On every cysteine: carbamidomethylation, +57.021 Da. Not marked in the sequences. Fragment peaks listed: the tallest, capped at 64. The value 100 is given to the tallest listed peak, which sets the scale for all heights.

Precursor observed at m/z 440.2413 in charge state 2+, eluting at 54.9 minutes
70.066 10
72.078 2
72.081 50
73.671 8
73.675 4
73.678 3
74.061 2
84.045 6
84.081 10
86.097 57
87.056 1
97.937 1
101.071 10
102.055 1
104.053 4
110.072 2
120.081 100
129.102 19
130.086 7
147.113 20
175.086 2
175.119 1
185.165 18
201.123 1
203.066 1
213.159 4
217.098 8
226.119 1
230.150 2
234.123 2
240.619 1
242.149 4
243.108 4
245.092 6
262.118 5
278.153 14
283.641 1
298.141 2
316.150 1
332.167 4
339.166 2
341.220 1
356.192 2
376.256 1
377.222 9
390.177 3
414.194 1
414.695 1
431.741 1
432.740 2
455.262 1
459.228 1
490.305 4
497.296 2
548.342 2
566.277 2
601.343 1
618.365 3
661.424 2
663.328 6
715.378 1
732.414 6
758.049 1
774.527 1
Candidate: FNQIVMK
Confidence in the match: firm
Modifications: none
Intensity explained: 82%
Bond coverage: 6 of 6
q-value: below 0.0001
Protein match: Large ribosomal subunit protein uL15/eL18 domain-containing protein (NEMVEDRAFT_v1g236404, A7RJH9)
Neutral mass: 878.468 Da
Fragment matches: 120.081 F immonium; 86.097 L/I immonium; 72.081 V immonium; 147.113 y1; 129.102 y1-H2O; 185.165 int. IV-CO; 278.153 y2; 101.071 Q immonium; 84.081 K-NH3 immonium; 377.222 y3; 130.086 y1-NH3; 84.045 Q-NH3 immonium; 245.092 b2-NH3; 732.414 y6; 262.118 b2; 490.305 y4; 104.053 M immonium; 242.149 int. QI; 243.108 int. NQ; 213.159 int. IV; 390.177 b3; 618.365 y5; 356.192 int. NQI; 234.123 a2; 87.056 N immonium; 601.343 y5-NH3; 455.262 int. NQIV; 715.378 y6-NH3; 341.220 int. QIV

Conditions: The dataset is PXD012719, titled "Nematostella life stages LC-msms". Source organism: Nematostella vectensis. Peptides were generated by digestion with trypsin. Peptides were fragmented with HCD and the spectra were recorded on Q Exactive.